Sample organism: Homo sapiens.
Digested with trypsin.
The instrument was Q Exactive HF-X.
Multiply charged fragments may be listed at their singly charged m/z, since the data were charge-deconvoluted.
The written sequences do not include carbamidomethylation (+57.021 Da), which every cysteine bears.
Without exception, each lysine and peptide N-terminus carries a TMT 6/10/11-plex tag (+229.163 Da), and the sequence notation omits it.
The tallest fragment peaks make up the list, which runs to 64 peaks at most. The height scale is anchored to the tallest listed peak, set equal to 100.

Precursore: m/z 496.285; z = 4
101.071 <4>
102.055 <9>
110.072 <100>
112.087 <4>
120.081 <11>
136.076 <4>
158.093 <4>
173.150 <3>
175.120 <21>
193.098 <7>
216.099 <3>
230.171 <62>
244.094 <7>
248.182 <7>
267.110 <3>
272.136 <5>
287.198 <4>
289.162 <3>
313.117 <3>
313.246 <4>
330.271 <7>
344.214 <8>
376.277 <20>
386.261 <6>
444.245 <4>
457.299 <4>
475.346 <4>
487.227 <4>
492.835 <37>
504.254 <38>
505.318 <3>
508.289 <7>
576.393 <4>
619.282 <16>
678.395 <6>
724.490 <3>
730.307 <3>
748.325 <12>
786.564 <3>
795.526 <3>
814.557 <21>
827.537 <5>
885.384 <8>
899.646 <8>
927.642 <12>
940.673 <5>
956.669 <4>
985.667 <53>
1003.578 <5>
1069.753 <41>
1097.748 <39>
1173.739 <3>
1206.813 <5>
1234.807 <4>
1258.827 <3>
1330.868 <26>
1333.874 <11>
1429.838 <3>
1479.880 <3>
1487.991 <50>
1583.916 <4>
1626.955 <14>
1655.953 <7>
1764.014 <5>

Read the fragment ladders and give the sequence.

For the precursor at m/z 496.285 in charge state 4+, the neutral mass is 1981.111 Da.

Reading from the C-terminal end, the y series starts at water plus a proton (19.018):
y1 175.120: +156.102 = R
y2 289.162: +114.042 = N
y4 504.254: +215.092 = maybe N + T, or Q + S; order not shown
y5 619.282: +115.028 = D
y6 748.325: +129.043 = E
y7 885.384: +137.059 = H
MH+ minus the last y ion: 1096.73 = a stretch of undetermined residues

b series, read from the N-terminus, beginning at a proton (1.007):
b1 344.214: +343.207 = N with the terminal +229.16
b2 457.299: +113.085 = L/I
b3 814.557: +357.258 = K(+229.16)
b4 927.642: +113.085 = L/I
b6 1097.748: +170.106 = maybe A + V, or G + L/I; order not shown
b7 1234.807: +137.059 = H

These steps get as far as NLKL<170.106>HED<215.092>NR, leaving the gaps open. L stands for leucine or isoleucine, which have the same mass.

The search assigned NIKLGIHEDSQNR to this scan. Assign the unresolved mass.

170.106 = GI (calculated 170.106)
215.092 = SQ (calculated 215.091)
Calculated mass 1981.111 Da; observed 1981.111 Da.

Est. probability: 99%
Ion assignments: {"175.120": "y1", "289.162": "y2", "504.254": "y4", "619.282": "y5", "748.325": "y6", "885.384": "y7", "344.214": "b1", "457.299": "b2", "814.557": "b3", "927.642": "b4", "492.835": "b5++", "1097.748": "b6", "1234.807": "b7", "158.093": "y1-NH3", "272.136": "y2-NH3", "487.227": "y4-NH3", "730.307": "y6-H2O", "786.564": "a3", "899.646": "a4", "1069.753": "a6", "1206.813": "a7", "216.099": "SQ internal", "267.110": "HE internal", "101.071": "immonium Q", "102.055": "immonium E", "110.072": "immonium H", "112.087": "immonium R-NH3", "230.171": "whole tag"}